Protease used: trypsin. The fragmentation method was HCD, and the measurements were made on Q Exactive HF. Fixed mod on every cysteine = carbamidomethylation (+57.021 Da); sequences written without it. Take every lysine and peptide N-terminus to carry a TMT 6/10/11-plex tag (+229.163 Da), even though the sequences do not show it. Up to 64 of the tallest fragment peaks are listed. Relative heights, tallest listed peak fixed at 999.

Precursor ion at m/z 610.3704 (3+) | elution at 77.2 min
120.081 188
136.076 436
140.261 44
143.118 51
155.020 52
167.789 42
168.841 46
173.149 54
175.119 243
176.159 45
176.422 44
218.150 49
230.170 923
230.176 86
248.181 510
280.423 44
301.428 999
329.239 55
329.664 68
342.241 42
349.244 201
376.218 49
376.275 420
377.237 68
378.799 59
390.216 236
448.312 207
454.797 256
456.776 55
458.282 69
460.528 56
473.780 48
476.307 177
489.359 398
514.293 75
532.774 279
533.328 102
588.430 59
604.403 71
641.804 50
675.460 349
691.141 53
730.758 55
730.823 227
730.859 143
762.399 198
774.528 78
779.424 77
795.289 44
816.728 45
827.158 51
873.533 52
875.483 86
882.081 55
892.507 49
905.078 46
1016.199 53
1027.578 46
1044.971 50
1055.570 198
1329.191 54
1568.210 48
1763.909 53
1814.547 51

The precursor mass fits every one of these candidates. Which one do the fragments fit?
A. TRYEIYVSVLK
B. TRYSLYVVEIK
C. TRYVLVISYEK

Best fit: A

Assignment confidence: confident
Matched peaks: 376.275 y1 +K; 489.359 y2 +L; 588.430 y3 +V; 675.460 y4 +S; 774.528 y5 +V; 779.424 b4; 390.216 b4 2+; 892.507 b5 +I; 1055.570 b6 +Y; 762.399 b4-NH3; 875.483 b5-NH3; 1027.578 a6; 136.076 imm. Y; 230.170 tag ion